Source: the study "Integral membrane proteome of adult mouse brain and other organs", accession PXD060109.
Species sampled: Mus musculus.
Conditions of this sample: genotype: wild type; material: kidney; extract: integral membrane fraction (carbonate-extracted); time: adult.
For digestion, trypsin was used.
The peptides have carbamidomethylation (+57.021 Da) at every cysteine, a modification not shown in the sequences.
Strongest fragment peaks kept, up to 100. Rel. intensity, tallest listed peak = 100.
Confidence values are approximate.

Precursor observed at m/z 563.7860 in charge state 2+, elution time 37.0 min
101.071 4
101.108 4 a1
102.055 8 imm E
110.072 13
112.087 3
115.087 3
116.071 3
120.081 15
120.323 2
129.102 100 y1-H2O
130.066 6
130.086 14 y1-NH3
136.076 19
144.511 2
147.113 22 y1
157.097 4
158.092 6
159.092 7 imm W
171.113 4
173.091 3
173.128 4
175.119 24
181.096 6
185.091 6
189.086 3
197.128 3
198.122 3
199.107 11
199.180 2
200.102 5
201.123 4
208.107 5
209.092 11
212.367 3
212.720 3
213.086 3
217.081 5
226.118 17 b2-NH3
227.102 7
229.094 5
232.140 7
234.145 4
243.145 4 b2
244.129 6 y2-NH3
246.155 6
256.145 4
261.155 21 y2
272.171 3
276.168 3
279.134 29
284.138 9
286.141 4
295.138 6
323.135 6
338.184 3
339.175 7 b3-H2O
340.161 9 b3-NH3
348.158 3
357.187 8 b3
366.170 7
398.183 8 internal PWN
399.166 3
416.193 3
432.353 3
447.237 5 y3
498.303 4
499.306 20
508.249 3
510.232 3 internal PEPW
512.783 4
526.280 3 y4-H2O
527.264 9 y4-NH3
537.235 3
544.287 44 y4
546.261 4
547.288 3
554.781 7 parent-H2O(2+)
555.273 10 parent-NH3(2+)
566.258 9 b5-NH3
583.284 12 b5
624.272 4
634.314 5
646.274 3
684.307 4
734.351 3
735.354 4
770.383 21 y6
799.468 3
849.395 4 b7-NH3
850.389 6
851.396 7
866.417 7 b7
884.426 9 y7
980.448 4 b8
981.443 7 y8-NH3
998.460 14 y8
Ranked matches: {"KNNPEPWNK": "confident, 99%"}
Formula: C50H75N15O15
Calculated mass: 1125.5567 Da
Share of listed intensity explained: 51%
Backbone bonds with an ion: 7 of 8
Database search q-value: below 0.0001
Protein match: Cytochrome c oxidase subunit NDUFA4 (Ndufa4, Q62425)
Protein positions: 48-56
Measured neutral mass: 1125.557 Da